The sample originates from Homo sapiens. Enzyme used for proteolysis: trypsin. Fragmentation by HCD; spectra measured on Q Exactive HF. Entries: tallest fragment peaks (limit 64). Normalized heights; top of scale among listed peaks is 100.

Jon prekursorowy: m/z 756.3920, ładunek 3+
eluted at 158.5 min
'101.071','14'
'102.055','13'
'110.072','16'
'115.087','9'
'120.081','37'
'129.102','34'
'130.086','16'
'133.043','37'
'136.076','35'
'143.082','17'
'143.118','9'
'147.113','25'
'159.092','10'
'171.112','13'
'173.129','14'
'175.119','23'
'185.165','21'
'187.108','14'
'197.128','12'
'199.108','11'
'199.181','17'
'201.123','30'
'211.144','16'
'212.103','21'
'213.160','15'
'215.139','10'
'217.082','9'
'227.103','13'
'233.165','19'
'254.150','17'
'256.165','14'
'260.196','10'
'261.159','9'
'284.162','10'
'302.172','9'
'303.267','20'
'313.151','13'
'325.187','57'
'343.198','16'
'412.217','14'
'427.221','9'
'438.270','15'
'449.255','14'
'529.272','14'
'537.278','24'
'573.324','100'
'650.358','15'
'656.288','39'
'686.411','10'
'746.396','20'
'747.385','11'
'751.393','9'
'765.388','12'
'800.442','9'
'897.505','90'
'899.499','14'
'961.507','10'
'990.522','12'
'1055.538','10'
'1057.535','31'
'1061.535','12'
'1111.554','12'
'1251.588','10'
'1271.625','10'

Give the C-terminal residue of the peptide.
That is lysine (K).

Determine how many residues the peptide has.
Number of residues: 21.

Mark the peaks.
- E immonium, 102.06
- a2, 115.09
- y1-H2O, 129.10
- y1-NH3, 130.09
- C(cam) immonium, 133.04
- b2, 143.08
- y1, 147.11
- b3, 256.17
- internal PTN, 313.15
- b4-H2O, 325.19
- b4, 343.20
- internal PTNV, 412.22
- internal PSLE, 427.22
- b5-H2O, 438.27
- y8++, 449.26
- y9++, 529.27
- y5, 573.32
- internal PTNVED, 656.29
- y6, 686.41
- b8-NH3, 751.39
- y8, 897.51
- y9, 1057.54
- b11, 1111.55
- y11, 1271.63

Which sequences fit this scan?
1) AALSLPTNVEDVC(+57.02)PNIPSLEK | high

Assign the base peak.
At m/z 573.324 the ion is y5, which denotes the last 5 residues (PSLEK), charge 1+.

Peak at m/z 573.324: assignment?
The signal at m/z 573.324 corresponds to y5, namely the last 5 residues (PSLEK), charge 1+.

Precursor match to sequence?
With a calculated m/z of 756.3911, the error comes to +1.2 ppm.

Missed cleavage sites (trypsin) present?
No.